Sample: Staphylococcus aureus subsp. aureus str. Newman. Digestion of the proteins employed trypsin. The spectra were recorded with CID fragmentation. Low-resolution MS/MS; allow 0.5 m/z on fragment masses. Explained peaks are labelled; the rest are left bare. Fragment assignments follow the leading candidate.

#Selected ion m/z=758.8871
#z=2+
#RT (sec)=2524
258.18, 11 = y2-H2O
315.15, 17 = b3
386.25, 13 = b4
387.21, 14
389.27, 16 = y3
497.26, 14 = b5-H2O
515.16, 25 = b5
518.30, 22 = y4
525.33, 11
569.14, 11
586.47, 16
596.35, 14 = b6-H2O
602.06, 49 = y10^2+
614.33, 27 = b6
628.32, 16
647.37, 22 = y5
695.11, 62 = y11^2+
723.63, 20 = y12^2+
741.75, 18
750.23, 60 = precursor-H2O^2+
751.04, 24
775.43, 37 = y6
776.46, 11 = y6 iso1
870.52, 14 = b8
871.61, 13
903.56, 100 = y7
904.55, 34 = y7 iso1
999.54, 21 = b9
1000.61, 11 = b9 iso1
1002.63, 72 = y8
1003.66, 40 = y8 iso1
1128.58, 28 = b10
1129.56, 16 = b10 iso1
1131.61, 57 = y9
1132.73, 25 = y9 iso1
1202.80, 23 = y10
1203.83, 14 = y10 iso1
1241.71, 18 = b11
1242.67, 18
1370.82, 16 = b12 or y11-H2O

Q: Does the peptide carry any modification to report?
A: None.

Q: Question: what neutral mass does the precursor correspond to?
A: Neutral mass = 2 × (m/z − 1.00728) = 1515.760 Da.

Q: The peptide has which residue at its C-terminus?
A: Lysine, symbol K.

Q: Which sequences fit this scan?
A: AGWAEVKQEEIEK (near certain, 99%)

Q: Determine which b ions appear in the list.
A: b3, b4, b5, b6, b8, b9, b10 and b11.